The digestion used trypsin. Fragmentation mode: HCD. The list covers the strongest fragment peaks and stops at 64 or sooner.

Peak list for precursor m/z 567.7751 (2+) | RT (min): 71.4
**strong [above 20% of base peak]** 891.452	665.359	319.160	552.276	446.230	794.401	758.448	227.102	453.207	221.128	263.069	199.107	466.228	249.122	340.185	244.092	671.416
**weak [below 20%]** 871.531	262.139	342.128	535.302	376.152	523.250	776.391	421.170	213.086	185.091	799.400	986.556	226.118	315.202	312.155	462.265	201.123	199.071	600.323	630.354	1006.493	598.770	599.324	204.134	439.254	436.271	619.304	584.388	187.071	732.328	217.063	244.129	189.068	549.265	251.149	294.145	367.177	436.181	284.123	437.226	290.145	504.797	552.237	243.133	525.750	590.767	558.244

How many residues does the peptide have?
10 residues long.

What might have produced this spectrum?
GADPELVYDR (secure, 99%)

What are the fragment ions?
290.145: y2 | 453.207: y3 | 552.276: y4 | 665.359: y5 | 794.401: y6 | 891.452: y7 | 446.230: y7²⁺ | 244.092: b3 | 436.181: y3-NH3 | 776.391: y6-H2O | 437.226: y7-H2O²⁺ | 185.091: int DP-CO | 187.071: int AD | 199.107: int PE-CO | 213.086: int DP | 227.102: int PE | 243.133: int EL | 284.123: int ADP | 340.185: int PEL | 342.128: int DPE | 439.254: int PELV

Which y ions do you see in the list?
y2, y3, y4, y5, y6 and y7.